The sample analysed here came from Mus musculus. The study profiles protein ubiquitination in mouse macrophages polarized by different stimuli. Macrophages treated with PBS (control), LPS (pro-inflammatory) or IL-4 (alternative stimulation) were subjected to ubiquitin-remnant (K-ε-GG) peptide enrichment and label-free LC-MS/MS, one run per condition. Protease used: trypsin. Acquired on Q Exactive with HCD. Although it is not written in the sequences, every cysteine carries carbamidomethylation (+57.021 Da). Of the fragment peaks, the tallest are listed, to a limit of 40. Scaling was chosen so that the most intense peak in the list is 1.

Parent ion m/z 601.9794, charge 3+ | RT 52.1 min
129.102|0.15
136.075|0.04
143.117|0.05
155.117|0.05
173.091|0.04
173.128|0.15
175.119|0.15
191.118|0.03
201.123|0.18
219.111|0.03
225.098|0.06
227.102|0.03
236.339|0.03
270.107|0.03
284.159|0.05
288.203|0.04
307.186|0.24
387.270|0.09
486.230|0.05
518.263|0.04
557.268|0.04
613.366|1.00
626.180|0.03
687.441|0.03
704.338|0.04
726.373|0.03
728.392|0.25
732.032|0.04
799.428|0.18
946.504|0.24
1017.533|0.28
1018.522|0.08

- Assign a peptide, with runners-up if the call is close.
  LSTADGK(+114.04)AFADPEVLR
Confidence in the match: high
Could also be: -

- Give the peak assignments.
  TA internal 173.091
a2 173.128
y1 175.119
AF-CO internal 191.118
b2 201.123
AF internal 219.111
PE internal 227.102
b3-H2O 284.159
y2 288.203
y5(2+) 307.186
y3 387.270
ADGK(+114.04) internal 486.230
y5 613.366
y6 728.392
y7 799.428
y8 946.504
y9 1017.533

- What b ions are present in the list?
  b2.